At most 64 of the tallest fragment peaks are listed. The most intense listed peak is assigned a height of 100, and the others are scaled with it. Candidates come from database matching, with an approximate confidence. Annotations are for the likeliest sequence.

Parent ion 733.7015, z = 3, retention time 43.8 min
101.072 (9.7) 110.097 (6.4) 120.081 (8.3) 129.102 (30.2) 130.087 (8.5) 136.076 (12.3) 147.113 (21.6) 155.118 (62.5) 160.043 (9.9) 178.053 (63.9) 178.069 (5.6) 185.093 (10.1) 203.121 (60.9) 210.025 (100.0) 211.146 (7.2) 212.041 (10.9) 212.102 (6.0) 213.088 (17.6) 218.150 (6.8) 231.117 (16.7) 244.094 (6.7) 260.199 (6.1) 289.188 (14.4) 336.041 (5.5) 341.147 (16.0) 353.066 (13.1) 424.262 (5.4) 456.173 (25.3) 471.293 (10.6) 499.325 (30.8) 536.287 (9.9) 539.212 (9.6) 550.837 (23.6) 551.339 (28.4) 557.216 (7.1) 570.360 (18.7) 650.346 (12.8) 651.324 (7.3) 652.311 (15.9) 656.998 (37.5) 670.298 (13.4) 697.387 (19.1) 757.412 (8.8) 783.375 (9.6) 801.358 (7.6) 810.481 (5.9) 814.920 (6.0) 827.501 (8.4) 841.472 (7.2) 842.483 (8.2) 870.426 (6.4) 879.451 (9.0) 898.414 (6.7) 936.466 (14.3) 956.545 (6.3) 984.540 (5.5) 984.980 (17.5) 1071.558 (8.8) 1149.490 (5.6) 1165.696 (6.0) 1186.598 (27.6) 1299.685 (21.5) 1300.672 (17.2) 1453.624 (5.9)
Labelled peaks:
147.113,y1 +K
218.150,y2 +A
289.188,y3 +A
499.325,y5 +PI
570.360,y6 +A
827.501,y8 +EK
956.545,y9 +E
1071.558,y10 +D
536.287,y10 2+
1186.598,y11 +D
1299.685,y12 +I
650.346,y12 2+
757.412,y14 2+ +TI
814.920,y15 2+ +D
936.466,y17 2+ +DQ
656.998,y18 3+ +P
231.117,b2 +VM
129.102,y1-H2O
130.087,y1-NH3
810.481,y8-NH3
203.121,a2
341.147,int. PDQ
456.173,int. PDQD
101.072,imm Q
Potential peptides:
1. VMPDQDTIIDDEEKAPIAAK (99%)
Molecular formula: C94H155N23O35S | Error: +2.3 ppm | Intensity explained: 41% | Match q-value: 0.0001 | Neutral mass: 2198.083 Da | Order not shown by the fragments: V1-M2, D4-Q5, T7-I8, E13-K14, P16-I17

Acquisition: Digestion: trypsin. Instrument used: Q Exactive. Fragmentation used: HCD.